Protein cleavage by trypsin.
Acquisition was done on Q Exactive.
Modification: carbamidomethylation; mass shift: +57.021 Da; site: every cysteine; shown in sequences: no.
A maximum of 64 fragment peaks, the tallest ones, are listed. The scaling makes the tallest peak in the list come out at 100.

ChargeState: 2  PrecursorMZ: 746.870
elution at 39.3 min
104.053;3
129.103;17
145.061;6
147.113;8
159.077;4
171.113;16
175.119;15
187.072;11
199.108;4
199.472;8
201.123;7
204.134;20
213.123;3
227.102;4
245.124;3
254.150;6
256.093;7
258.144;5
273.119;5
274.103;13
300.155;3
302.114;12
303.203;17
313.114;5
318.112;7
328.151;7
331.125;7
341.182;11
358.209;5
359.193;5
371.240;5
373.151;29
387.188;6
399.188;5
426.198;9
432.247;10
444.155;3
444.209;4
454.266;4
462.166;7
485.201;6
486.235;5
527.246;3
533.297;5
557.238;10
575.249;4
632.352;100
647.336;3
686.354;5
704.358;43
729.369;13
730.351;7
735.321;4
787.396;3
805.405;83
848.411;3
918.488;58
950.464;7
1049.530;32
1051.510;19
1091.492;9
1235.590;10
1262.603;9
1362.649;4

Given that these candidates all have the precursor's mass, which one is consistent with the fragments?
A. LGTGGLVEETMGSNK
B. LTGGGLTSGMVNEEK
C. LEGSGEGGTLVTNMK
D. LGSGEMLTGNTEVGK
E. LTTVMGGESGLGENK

LGSGEMLTGNTEVGK, listed as D. Matching b and y ions: 2 for A, 1 for B, 5 for C, 15 for D and 2 for E.

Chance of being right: 99%
Peaks accounted for: {"y8": 805.41, "y9": 918.49, "y7": 704.36, "y10": 1049.53, "y2": 204.13, "y3": 303.20, "y1-H2O": 129.10, "b2": 171.11, "int(SGE)": 274.10, "int(GE)": 187.07, "y12": 1235.59, "y4": 432.25, "b6-H2O": 557.24, "b5-H2O": 426.20, "y1": 147.11, "int(GSGE)": 331.13, "int(SGE-H2O)": 256.09, "int(GEM)": 318.11, "int(GS)": 145.06, "int(TEVG)": 387.19, "int(TGN)": 273.12, "b3": 258.14, "y5": 533.30, "b6": 575.25, "b5": 444.21, "int(TG)": 159.08, "immonium M": 104.05, "y8-H2O": 787.40, "y6": 647.34}